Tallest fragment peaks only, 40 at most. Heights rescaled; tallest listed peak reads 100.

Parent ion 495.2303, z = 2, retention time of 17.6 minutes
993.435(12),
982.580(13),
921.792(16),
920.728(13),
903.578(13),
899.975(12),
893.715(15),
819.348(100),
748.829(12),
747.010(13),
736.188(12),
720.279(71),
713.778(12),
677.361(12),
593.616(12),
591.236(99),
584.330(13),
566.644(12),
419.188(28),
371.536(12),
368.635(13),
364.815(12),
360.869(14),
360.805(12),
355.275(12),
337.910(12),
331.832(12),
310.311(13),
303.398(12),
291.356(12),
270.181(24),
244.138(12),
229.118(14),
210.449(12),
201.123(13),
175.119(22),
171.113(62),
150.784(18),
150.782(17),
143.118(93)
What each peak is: 175.119 is y1; 419.188 is y3; 591.236 is y5; 720.279 is y6; 819.348 is y7; 171.113 is b2; 270.181 is b3; 143.118 is a2; 201.123 is internal-VE-28; 229.118 is internal-VE
Rank 1: AVVEGDEDR, probability 99%
PTMs: none; Chemical formula: C39H64N12O18; Monoisotopic mass: 988.4462 Da; Error: -0.1 ppm; Matched intensity: 58%; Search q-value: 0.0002; Order not fixed by the main ion series: A1-V2, G5-D6, E7-D8

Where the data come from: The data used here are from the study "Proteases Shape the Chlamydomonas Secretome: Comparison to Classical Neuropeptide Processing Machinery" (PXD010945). This sample is of Chlamydomonas reinhardtii origin. Sample details: material: soluble secretome of mating gametes; extract: SDS-PAGE gel slice, tryptic digest. The sample was digested using trypsin. The data come from Orbitrap Fusion.